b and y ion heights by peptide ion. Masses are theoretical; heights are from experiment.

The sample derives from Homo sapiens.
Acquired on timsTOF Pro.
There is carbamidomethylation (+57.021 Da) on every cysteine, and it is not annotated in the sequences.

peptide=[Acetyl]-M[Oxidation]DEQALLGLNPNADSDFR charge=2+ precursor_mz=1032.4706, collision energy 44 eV
1. 633.218[100] <b5>
2. 746.303[45] <b6>
3. 921.406[41] <y8>
4. 562.181[34] <b4>
5. 916.408[34] <b8>
6. 1205.555[32] <y11>
7. 1029.492[30] <b9>
8. 434.123[28] <b3>
9. 1425.668[28] <b13>
10. 1035.449[27] <y9>
11. 1148.533[27] <y10>
12. 824.353[26] <y7>
13. 322.187[24] <y2>
14. 524.246[24] <y4>
15. 639.273[23] <y5>
16. 710.310[23] <y6>
17. 859.387[14] <b7>
18. 437.214[13] <y3>
19. 1318.639[12] <y12>

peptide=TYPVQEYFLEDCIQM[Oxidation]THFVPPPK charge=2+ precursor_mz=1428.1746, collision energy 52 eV
1. 438.271[100] <y4>
2. 684.408[27] <y6>
3. 718.341[26] <b6>
4. 1028.472[24] <b8>
5. 1141.556[18] <b9>

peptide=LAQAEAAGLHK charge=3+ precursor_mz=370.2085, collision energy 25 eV
1. 313.187[100] <b3>
2. 363.201[82] <y7 2+>
3. 284.172[76] <y2>
4. 384.224[73] <b4>
5. 796.431[73] <y8>
6. 525.314[63] <y5>
7. 596.352[58] <y6>
8. 584.304[53] <b6>
9. 454.277[49] <y4>

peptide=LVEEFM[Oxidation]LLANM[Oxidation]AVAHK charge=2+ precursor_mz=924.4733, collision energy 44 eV
1. 213.160[100] <b2>
2. 857.430[99] <y8>
3. 672.350[83] <y6>
4. 471.245[74] <b4>
5. 970.514[70] <y9>
6. 765.349[68] <b6>
7. 1323.632[68] <b11>
8. 991.517[61] <b8>
9. 355.209[55] <y3>
10. 878.433[43] <b7>
11. 284.172[41] <y2>
12. 618.313[38] <b5>
13. 454.277[17] <y4>
14. 1083.598[17] <y10>
15. 1394.669[16] <b12>

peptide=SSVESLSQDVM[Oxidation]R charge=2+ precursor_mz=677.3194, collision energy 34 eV
1. 751.340[100] <y6>
2. 664.308[56] <y5>
3. 951.456[40] <y8>
4. 1080.499[34] <y9>
5. 403.182[32] <b4>
6. 536.250[23] <y4>
7. 490.214[22] <b5>
8. 864.424[21] <y7>
9. 274.140[19] <b3>
10. 421.223[16] <y3>
11. 322.154[13] <y2>
12. 603.298[13] <b6>
13. 690.330[11] <b7>
14. 1179.567[7] <y10>

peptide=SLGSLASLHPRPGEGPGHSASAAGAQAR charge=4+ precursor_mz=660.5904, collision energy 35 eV
1. 887.441[100] <y19 2+>
2. 683.827[96] <y15 2+>
3. 644.347[82] <y7>
4. 573.310[74] <y6>
5. 1091.547[71] <y23 2+>
6. 502.273[68] <y5>
7. 802.417[63] <y9>
8. 889.449[62] <y10>
9. 731.379[59] <y8>
10. 258.145[55] <b3>
11. 619.305[55] <y14 2+>
12. 955.970[53] <y20 2+>
13. 1083.529[50] <y12>
14. 1012.512[27] <y21 2+>
15. 1026.508[26] <y11>

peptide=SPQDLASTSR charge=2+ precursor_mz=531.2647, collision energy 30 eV
1. 521.268[100] <y5>
2. 634.352[98] <y6>
3. 450.231[92] <y4>
4. 749.379[74] <y7>
5. 877.437[51] <y8>
6. 428.178[50] <b4>
7. 313.151[19] <b3>
8. 974.490[13] <y9>
9. 363.199[13] <y3>
10. 262.151[11] <y2>
11. 800.378[11] <b8>
12. 541.262[8] <b5>
13. 612.299[8] <b6>
14. 887.411[5] <b9>

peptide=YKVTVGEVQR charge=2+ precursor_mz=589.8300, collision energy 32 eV
1. 788.426[100] <y7>
2. 588.310[49] <y5>
3. 687.378[48] <y6>
4. 887.495[40] <y8>
5. 391.234[33] <b3>
6. 292.166[14] <b2>
7. 492.282[7] <b4>
8. 531.289[7] <y4>
9. 1004.541[7] <b9>
10. 591.350[6] <b5>
11. 402.246[6] <y3>
12. 648.372[6] <b6>
13. 1015.589[6] <y9>
14. 777.414[6] <b7>
15. 303.178[5] <y2>
16. 876.483[1] <b8>

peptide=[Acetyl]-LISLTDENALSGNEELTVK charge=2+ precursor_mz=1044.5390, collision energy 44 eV
1. 999.499[100] <b9>
2. 976.495[70] <y9>
3. 356.218[68] <b3>
4. 347.229[57] <y3>
5. 889.463[54] <y8>
6. 589.356[54] <y5>
7. 469.302[52] <b4>
8. 269.186[41] <b2>
9. 460.313[40] <y4>
10. 1160.616[40] <y11>
11. 685.377[39] <b6>
12. 570.350[38] <b5>
13. 246.181[37] <y2>
14. 814.419[37] <b7>
15. 928.462[31] <b8>
16. 1089.579[31] <y10>
17. 1403.701[28] <y13>
18. 832.441[27] <y7>
19. 1619.776[27] <y15>
20. 718.398[24] <y6>
21. 1112.583[17] <b10>
22. 1518.728[14] <y14>
23. 1274.659[7] <y12>
24. 1199.615[6] <b11>

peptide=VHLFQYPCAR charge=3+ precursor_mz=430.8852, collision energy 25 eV
1. 503.239[100] <y4>
2. 406.187[95] <y3>
3. 625.346[86] <b5>
4. 237.135[59] <b2>
5. 313.176[55] <b5 2+>
6. 497.287[53] <b4>
7. 246.156[50] <y2>
8. 350.219[49] <b3>
9. 252.123[29] <y4 2+>
10. 788.409[21] <b6>
11. 666.303[13] <y5>

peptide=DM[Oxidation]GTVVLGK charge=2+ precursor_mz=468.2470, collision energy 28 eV
1. 673.424[100] <y7>
2. 616.403[60] <y6>
3. 204.134[48] <y2>
4. 317.218[47] <y3>
5. 421.139[45] <b4>
6. 416.287[43] <y4>
7. 263.070[33] <b2>
8. 820.460[32] <y8>
9. 515.355[30] <y5>
10. 619.276[28] <b6>
11. 320.091[24] <b3>

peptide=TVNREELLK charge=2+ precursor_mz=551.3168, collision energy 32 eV
1. 729.353[100] <b6>
2. 842.437[54] <b7>
3. 600.310[38] <b5>
4. 955.521[33] <b8>
5. 260.197[18] <y2>
6. 373.281[17] <y3>
7. 502.324[14] <y4>
8. 471.267[11] <b4>
9. 1000.579[9] <y8>
10. 631.366[6] <y5>
11. 787.467[6] <y6>
12. 901.510[6] <y7>

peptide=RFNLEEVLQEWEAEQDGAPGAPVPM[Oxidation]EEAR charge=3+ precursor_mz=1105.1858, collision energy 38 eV
1. 585.285[100] <y11 2+>
2. 1072.998[50] <b18 2+>
3. 748.329[42] <y6>
4. 472.729[36] <y8 2+>
5. 504.241[35] <y4>
6. 620.803[35] <y12 2+>
7. 787.386[34] <b12 2+>
8. 951.455[34] <b15 2+>
9. 1008.969[31] <b16 2+>
10. 935.418[29] <y18 2+>
11. 944.451[28] <y8>
12. 887.426[25] <b14 2+>
13. 660.346[24] <b5>
14. 1129.600[24] <b9>
15. 651.277[23] <y5>
16. 629.825[22] <b10 2+>
17. 1001.541[22] <b8>
18. 1037.479[22] <b17 2+>
19. 1028.458[22] <y19 2+>
20. 1185.553[21] <b21 2+>
21. 374.668[20] <y6 2+>
22. 835.378[20] <y16 2+>
23. 1573.765[20] <b12>
24. 1150.035[20] <b20 2+>
25. 1169.562[20] <y11>
26. 501.274[19] <b8 2+>
27. 1258.643[19] <b10>
28. 649.314[18] <y13 2+>
29. 822.904[18] <b13 2+>
30. 888.457[18] <b7>
31. 1283.614[17] <b23 2+>
32. 870.896[17] <y17 2+>
33. 531.304[16] <b4>
34. 789.389[16] <b6>
35. 847.398[14] <y7>
36. 1297.620[14] <y13>
37. 1412.647[13] <y14>
38. 1540.706[13] <y15>
39. 770.857[13] <y15 2+>
40. 1157.008[10] <y21 2+>
41. 1644.802[9] <b13>
42. 1121.524[9] <b19 2+>
43. 1240.599[9] <y12>
44. 1072.509[8] <y10>
45. 1405.658[8] <b25 2+>
46. 246.156[4] <y2>
47. 1015.488[4] <y9>
48. 508.247[4] <y9 2+>

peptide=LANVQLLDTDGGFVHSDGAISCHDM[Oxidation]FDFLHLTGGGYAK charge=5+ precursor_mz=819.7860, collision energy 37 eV
1. 526.298[100] <b5>
2. 452.238[98] <y9 2+>
3. 653.325[98] <y7>
4. 766.409[63] <y8>
5. 299.171[62] <b3>
6. 912.922[57] <y16 2+>
7. 508.780[55] <y10 2+>
8. 1016.552[49] <y10>
9. 582.314[48] <y11 2+>
10. 639.828[46] <y12 2+>
11. 1326.584[45] <y24 2+>
12. 639.382[41] <b6>
13. 844.393[41] <y15 2+>
14. 1214.538[38] <y22 2+>
15. 495.256[38] <y5>
16. 891.936[34] <b17 2+>
17. 1425.716[33] <y13>
18. 752.466[30] <b7>
19. 1128.514[28] <y20 2+>
20. 1157.025[24] <y21 2+>
21. 1163.621[23] <y11>
22. 903.468[21] <y9>
23. 1335.600[18] <b25 2+>
24. 398.240[17] <b4>
25. 1344.679[16] <b13>
26. 552.278[9] <y6>
27. 1140.589[8] <b11>